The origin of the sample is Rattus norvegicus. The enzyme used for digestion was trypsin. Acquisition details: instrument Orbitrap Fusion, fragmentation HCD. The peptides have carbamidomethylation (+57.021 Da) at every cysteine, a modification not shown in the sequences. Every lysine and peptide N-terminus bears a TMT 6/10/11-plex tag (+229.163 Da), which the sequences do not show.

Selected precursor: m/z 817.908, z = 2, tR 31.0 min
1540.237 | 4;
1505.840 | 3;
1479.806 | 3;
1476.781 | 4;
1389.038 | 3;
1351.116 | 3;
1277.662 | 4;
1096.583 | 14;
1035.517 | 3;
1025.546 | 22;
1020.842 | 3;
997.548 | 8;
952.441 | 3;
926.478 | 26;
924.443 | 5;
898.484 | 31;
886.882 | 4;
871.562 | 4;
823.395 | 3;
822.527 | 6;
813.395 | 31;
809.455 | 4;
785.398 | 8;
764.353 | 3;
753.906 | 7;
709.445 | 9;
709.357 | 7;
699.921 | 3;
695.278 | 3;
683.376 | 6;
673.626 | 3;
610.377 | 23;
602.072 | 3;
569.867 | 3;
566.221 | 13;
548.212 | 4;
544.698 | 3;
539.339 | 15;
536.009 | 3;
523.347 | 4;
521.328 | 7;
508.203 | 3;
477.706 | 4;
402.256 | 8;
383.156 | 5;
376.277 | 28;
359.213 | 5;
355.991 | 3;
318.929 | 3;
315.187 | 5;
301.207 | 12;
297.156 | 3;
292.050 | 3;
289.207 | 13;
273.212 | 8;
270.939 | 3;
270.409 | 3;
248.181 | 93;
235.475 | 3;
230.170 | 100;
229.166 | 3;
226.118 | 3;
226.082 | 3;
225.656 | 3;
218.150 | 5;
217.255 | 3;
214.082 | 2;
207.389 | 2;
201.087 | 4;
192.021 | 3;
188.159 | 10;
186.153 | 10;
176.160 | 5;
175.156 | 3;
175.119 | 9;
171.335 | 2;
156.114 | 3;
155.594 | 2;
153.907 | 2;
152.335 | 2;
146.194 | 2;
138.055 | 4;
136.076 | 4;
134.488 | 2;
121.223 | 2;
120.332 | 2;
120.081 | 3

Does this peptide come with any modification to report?
No reportable modification.

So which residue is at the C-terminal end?
Lysine [K].

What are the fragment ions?
mz,ion
376.277,y1 +K
523.347,y2 +F
683.376,y3 +C
301.207,b1 +A
402.256,b2 +T
709.357,b4 +FC
823.395,b5 +N
952.441,b6 +E
273.212,a1
521.328,a3
924.443,a6
120.081,Imm-F
230.170,intact tag

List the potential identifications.
ATFCNECFK (confidence 99%)

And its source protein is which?
Tripartite motif-containing protein 46 (Trim46, A0A0G2JXN2), residues 191 to 199.

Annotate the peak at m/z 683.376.
The peak at m/z 683.376 comes from y3, that is, the last 3 residues (CFK), charge 1+.

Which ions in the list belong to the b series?
b1, b2, b4, b5 and b6.